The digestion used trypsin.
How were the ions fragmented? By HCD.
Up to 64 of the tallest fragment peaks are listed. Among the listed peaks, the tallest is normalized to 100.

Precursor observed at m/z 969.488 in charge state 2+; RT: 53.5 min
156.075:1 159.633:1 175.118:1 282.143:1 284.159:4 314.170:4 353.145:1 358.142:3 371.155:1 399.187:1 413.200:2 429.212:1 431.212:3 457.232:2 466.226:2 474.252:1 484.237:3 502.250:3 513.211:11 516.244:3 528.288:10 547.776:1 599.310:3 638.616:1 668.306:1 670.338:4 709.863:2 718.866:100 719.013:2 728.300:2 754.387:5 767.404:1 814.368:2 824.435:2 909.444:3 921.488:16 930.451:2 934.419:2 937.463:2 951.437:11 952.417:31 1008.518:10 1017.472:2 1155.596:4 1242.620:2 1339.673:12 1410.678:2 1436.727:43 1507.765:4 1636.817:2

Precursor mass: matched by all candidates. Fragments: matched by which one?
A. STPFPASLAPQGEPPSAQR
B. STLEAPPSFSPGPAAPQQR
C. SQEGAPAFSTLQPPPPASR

B, i.e. STLEAPPSFSPGPAAPQQR.

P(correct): 99%
Assigned peaks: 175.118 = y1, 528.288 = y4, 767.404 = y7, 824.435 = y8, 921.488 = y9, 1008.518 = y10, 1155.596 = y11, 1242.620 = y12, 670.338 = y13²⁺, 1436.727 = y14, 718.866 = y14²⁺, 754.387 = y15²⁺, 1636.817 = y16, 431.212 = b4, 502.250 = b5, 599.310 = b6, 930.451 = b9, 1017.472 = b10, 1339.673 = b14, 1410.678 = b15, 1507.765 = b16, 709.863 = y14-H2O²⁺, 284.159 = b3-H2O, 413.200 = b4-H2O, 484.237 = b5-H2O, 474.252 = a5, 282.143 = internal PPS, 314.170 = internal LEA, 429.212 = internal PPSF, 516.244 = internal PPSFS